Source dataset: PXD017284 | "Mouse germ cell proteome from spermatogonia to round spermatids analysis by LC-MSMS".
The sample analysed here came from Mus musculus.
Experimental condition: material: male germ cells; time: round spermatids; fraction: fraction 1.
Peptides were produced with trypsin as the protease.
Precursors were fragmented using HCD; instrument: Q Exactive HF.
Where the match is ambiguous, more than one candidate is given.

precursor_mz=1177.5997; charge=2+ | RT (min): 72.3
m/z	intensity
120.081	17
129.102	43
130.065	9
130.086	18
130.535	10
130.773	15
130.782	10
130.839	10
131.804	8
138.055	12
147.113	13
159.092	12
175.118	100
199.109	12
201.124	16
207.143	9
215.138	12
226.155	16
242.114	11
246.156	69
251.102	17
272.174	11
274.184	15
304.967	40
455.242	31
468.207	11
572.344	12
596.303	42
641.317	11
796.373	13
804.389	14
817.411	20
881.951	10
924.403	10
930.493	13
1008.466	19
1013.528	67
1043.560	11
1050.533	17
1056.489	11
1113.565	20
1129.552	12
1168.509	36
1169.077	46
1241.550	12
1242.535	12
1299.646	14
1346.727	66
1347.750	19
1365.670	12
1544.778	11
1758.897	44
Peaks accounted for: {"175.118": "y1", "274.184": "y2", "817.411": "y8", "930.493": "y9", "1346.727": "y13", "1758.897": "y17", "1113.565": "y22(2+)", "226.155": "b2", "596.303": "b6", "1008.466": "b10", "804.389": "b8-H2O", "1169.077": "prec-NH3(2+)", "242.114": "int(PSG)", "468.207": "int(PSGPE)", "120.081": "imm F"}
Call: KPSGPEPEADGFVLLGATANEVR
Confidence: strong
Mass error: -2.8 ppm; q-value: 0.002; Precursor neutral mass: 2353.185 Da; Order not shown by the fragments: S3-E6, P7-D10, G11-L14, G16-E21